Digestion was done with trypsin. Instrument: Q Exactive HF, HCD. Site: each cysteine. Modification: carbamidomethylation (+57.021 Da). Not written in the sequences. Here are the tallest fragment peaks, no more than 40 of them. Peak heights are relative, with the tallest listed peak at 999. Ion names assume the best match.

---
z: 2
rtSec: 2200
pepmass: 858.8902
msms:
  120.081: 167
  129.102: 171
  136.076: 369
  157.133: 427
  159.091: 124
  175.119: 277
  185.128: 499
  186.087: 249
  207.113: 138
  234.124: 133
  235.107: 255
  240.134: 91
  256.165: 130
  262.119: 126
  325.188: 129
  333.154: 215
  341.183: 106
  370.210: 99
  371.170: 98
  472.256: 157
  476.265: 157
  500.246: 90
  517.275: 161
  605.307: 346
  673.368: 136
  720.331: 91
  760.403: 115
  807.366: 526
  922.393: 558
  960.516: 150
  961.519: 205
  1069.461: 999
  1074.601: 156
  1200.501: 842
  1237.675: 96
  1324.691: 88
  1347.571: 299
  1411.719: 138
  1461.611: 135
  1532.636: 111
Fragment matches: nothing assigned
Interpretation: not identified
Measured neutral mass: 1715.766 Da